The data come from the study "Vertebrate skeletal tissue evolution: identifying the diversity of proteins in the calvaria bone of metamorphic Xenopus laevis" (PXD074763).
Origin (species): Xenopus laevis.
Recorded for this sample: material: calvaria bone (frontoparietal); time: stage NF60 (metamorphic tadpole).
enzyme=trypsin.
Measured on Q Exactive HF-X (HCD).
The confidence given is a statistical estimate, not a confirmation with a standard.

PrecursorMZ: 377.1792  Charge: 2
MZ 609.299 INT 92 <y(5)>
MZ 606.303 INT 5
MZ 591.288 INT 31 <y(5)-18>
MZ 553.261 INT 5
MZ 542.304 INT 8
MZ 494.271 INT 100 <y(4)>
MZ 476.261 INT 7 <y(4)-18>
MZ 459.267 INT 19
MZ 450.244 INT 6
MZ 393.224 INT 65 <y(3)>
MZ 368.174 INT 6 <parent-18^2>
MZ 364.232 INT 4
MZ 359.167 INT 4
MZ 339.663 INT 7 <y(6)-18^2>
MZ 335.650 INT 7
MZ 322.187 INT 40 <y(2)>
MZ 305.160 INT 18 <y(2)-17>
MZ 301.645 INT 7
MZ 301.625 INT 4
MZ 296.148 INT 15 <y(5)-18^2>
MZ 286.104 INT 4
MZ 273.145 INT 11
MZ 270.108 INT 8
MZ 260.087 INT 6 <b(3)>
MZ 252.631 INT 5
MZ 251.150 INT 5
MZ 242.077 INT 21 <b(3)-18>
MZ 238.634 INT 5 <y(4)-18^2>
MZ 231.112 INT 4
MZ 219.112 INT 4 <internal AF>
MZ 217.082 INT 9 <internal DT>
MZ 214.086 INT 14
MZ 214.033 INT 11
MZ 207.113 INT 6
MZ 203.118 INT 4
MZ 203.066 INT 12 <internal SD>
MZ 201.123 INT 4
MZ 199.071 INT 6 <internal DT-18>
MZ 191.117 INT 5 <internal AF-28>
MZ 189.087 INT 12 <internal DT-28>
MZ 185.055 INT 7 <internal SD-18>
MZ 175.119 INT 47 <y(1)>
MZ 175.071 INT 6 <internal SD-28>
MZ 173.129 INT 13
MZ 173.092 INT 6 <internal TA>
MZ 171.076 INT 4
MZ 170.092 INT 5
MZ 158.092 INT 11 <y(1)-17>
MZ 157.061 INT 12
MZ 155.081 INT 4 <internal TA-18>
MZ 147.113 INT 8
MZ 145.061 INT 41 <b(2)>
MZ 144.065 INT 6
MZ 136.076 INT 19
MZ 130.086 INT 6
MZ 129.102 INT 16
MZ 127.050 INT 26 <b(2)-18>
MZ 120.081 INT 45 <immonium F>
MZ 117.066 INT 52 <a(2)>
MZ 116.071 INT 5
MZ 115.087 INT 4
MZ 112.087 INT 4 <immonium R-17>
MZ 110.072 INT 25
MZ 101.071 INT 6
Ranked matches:
* GSDTAFR - firm
Modified residues: none
Molecular formula: C31H48N10O12
Monoisotopic mass: 752.3453 Da